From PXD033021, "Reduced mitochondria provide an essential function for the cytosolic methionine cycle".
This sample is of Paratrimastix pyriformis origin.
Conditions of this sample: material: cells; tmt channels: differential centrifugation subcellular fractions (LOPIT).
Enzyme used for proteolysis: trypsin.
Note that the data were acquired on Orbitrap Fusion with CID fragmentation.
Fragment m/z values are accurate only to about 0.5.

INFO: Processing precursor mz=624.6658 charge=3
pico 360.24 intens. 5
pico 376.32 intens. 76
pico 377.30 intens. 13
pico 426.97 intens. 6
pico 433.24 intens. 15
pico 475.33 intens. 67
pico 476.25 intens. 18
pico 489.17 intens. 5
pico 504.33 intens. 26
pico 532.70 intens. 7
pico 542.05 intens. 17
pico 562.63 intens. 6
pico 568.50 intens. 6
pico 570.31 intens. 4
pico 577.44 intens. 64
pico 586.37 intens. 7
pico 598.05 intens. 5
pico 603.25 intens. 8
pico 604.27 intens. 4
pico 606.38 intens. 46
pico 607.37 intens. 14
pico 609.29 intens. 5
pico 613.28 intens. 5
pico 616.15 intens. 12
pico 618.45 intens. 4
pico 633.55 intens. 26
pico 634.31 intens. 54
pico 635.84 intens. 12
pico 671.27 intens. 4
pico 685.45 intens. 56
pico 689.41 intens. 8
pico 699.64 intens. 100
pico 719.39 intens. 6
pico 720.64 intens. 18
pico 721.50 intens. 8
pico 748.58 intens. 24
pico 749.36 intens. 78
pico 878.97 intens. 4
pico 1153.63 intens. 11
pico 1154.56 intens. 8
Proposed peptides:
1. [TMT6plex]-TQTEYDDALMVK[TMT6plex], probability 90%
Formula: C76[13C]8H136N16[15N]2O27S
Precursor error: +0.2 ppm
From protein: Transmembrane protein 16H (PAPYR_3240, A0ABQ8UP45)
Residues: 667-678
Precursor neutral mass: 1870.976 Da
Stretches of unproven order: T1-E4, Y5-D7
Peak identities:
376.32  y_1 +K[TMT6plex]
475.33  y_2 +V
606.38  y_3 +M
719.39  y_4 +L
360.24  y_4²⁺
689.41  b_4
542.05  b_7²⁺ +YDD
1153.63  b_8 +A
577.44  b_8²⁺
634.31  b_9²⁺ +L
699.64  b_10²⁺ +M
749.36  b_11²⁺ +V
532.70  b_7-H2O²⁺
568.50  b_8-H2O²⁺
377.30  y_1 iso1
476.25  y_2 iso1
607.37  y_3 iso1
1154.56  b_8 iso1